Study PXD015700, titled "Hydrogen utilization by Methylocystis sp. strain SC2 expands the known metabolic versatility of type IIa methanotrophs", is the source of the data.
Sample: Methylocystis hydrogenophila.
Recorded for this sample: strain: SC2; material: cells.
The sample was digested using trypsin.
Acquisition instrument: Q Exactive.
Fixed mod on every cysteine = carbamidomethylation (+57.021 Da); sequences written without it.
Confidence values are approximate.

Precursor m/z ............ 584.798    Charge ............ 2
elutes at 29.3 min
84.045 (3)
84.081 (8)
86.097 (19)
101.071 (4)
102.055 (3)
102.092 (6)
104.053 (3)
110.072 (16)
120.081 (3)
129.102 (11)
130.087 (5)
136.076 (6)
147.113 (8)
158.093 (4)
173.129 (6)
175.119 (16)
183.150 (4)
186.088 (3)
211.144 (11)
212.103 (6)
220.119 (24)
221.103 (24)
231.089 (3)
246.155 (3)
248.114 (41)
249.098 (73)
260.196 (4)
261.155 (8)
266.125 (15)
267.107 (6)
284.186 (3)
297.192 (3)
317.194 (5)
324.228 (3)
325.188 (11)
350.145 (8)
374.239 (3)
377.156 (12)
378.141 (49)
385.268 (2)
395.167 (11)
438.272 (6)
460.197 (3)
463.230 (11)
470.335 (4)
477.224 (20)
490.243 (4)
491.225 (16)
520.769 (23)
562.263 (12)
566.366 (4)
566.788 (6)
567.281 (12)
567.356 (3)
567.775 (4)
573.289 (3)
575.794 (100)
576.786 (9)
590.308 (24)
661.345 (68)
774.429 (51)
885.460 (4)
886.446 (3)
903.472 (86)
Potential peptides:
* QHEIALCAAR (confident, 99%)
Modifications: only the fixed ones
Formula: C48H81N17O15S
Calculated monoisotopic mass: 1167.5819 Da
Share of listed intensity explained: 75%
Assigned peaks: 84.045 is imm(E-18); 86.097 is imm(L/I); 101.071 is a1; 102.055 is imm(E); 110.072 is imm(H); 158.093 is y1-17; 175.119 is y1; 246.155 is y2; 248.114 is b2-18; 249.098 is b2-17; 266.125 is b2; 267.107 is HE internal; 317.194 is y3; 377.156 is b3-18; 378.141 is b3-17; 395.167 is b3; 460.197 is y4-17; 477.224 is y4; 490.243 is b4-18; 491.225 is b4-17; 520.769 is y9(2+); 562.263 is b5-17; 575.794 is prec-18(2+); 590.308 is y5; 661.345 is y6; 774.429 is y7; 885.460 is y8-18; 886.446 is y8-17; 903.472 is y8